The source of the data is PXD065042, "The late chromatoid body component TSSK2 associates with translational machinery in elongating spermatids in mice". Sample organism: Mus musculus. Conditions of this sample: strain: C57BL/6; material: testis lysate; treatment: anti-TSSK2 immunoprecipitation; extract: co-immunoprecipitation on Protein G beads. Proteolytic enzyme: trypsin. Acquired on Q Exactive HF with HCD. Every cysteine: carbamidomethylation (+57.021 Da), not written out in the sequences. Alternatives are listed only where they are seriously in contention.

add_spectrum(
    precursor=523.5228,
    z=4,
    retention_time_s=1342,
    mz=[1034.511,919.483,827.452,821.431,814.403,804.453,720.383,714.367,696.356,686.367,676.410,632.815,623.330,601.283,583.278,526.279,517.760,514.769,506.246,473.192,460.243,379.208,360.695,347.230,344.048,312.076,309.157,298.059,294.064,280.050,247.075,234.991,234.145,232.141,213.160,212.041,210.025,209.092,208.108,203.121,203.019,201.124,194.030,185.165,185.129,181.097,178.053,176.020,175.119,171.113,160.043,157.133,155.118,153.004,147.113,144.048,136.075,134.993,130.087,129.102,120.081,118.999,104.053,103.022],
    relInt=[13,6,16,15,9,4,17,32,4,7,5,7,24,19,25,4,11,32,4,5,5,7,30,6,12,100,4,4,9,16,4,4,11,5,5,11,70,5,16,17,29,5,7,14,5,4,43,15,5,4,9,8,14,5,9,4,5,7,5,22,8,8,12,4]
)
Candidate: KLEDDILVMDDQNSKLSK, probability 99%
Formula: C88H151N23O33S
Precursor error: +2.7 ppm
Share of listed intensity explained: 25%
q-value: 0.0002
Neutral mass: 2090.062 Da
Marked peaks: [(714.37, "b6"), (583.28, "y10 2+"), (129.10, "y1-H2O"), (601.28, "b5"), (827.45, "b7"), (1034.51, "y9"), (104.05, "imm M"), (234.15, "y2"), (517.76, "y9 2+"), (147.11, "y1"), (686.37, "a6"), (632.82, "y11 2+"), (919.48, "y8"), (347.23, "y3"), (130.09, "y1-NH3"), (460.24, "y8 2+"), (804.45, "y7"), (696.36, "b6-H2O")]